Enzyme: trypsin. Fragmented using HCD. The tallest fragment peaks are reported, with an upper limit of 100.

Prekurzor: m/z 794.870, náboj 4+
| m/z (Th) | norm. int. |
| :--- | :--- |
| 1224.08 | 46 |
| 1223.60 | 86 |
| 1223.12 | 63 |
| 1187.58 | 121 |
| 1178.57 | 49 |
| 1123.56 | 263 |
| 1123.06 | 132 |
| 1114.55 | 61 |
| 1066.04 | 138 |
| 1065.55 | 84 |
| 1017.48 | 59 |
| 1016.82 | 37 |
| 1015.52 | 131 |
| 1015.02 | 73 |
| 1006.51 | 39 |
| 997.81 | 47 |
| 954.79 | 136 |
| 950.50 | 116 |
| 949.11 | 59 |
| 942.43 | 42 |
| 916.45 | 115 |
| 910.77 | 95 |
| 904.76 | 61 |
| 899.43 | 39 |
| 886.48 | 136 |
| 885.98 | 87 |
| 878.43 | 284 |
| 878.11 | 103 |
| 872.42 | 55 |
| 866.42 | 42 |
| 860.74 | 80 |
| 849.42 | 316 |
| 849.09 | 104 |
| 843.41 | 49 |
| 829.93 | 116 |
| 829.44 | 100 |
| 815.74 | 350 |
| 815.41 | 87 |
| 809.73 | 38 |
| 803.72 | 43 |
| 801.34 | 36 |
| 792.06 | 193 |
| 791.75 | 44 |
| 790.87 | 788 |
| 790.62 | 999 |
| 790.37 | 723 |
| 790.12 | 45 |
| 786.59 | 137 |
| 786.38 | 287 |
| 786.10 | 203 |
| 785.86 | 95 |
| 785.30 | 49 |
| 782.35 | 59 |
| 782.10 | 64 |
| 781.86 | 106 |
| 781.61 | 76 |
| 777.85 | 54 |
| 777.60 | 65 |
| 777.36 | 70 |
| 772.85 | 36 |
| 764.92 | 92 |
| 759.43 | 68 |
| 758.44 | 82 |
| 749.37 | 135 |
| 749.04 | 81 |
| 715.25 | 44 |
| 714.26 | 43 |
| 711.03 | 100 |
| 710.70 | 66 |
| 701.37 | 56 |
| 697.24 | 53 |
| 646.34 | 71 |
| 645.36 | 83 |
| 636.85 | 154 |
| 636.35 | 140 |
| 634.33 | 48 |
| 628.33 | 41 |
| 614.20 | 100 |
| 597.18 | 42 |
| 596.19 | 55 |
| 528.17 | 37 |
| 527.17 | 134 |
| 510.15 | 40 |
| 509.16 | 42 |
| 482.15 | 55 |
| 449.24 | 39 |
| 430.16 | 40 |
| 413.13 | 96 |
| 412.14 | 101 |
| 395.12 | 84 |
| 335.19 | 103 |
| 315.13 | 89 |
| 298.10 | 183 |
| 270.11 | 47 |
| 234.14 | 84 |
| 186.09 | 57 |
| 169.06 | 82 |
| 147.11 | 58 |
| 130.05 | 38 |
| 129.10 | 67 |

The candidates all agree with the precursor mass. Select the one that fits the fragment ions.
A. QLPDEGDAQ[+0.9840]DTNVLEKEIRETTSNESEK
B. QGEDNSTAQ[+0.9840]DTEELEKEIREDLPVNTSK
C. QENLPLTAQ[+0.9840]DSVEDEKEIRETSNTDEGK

The peptide is QGEDNSTAQ[+0.9840]DTEELEKEIREDLPVNTSK (B). Per candidate, the matched b and y ions number 3 for A, 27 for B and 3 for C.

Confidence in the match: confident, 98%
Ion assignments:
y1-H2O: 129.10
y1: 147.11
b2-NH3: 169.06
b2: 186.09
y2: 234.14
b3-NH3: 298.10
b3: 315.13
y3: 335.19
b4-H2O: 412.14
b4-NH3: 413.13
b4: 430.16
y4: 449.24
b5-NH3: 527.17
b6-NH3: 614.20
y6-NH3: 628.33
y11^2+: 636.35
y6: 645.36
y18^3+: 710.70
y18^3+ 13C: 711.03
b7-H2O: 714.26
b7-NH3: 715.25
y19^3+: 749.04
y19^3+ 13C: 749.37
y7: 758.44
y13^2+: 764.92
b8-H2O: 785.30
precursor-H2O^4+: 790.37
precursor-NH3^4+: 790.62
precursor-NH3^4+ 13C: 790.87
y20^3+: 792.06
y21^3+: 815.74
y14^2+: 829.44
y14^2+ 13C: 829.93
y22^3+: 849.42
y23^3+: 878.43
y15^2+: 885.98
y15^2+ 13C: 886.48
y24^3+: 916.45
y16^2+: 950.50
y25^3+: 954.79
y26^3+: 997.81
y17-NH3^2+: 1006.51
y17^2+: 1015.02
y17^2+ 13C: 1015.52
y18^2+: 1065.55
y18^2+ 13C: 1066.04
y19-NH3^2+: 1114.55
y19^2+: 1123.06
y19^2+ 13C: 1123.56
y20-H2O^2+: 1178.57
y20^2+: 1187.58